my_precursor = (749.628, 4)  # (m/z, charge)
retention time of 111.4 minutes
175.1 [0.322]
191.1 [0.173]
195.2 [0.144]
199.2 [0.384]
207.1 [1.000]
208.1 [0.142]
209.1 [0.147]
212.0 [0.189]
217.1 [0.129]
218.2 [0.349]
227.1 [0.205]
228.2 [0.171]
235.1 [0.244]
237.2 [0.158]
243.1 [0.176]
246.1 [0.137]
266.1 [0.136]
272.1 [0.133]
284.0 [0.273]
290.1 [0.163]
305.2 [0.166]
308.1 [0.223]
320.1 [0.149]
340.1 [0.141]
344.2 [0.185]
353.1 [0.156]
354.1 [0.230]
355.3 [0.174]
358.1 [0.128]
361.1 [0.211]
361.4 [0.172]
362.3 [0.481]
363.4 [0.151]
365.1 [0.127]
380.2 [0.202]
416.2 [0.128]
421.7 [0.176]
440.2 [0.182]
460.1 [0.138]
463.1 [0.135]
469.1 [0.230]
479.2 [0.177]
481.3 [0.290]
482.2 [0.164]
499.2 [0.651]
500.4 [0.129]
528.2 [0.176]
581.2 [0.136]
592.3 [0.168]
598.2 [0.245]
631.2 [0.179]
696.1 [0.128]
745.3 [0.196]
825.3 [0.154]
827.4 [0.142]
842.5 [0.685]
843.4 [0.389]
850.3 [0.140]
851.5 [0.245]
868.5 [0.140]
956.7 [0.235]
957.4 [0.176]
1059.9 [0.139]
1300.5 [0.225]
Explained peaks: 207.1 (a2); 217.1 (b2-H2O); 218.2 (y2); 235.1 (b2); 305.2 (y3); 344.2 (y4-H2O); 362.3 (y4); 363.4 (y4 iso1); 481.3 (y5-H2O); 499.2 (y5); 500.4 (y5 iso1); 581.2 (b5); 598.2 (y6); 842.5 (y8); 843.4 (y8 iso1)
Top hit: AYGC(cam)ELLVHKNPEGVAMGINPFVHGSAK [highly likely]
Matched intensity: 37%
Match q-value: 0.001
Protein match: Sulfate adenylyltransferase subunit 2 (cysD, P21156)
Protein positions: 82-109
Protein's organism: Escherichia coli
Neutral mass: 2994.483 Da

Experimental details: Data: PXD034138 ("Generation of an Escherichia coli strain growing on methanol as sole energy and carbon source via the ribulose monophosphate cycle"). Sample organism: Escherichia coli. Conditions of this sample: material: cells. The peptides come from proteins digested with trypsin. Spectra from Orbitrap Fusion Lumos. Fragment masses are of low resolution, good to about 0.5 m/z.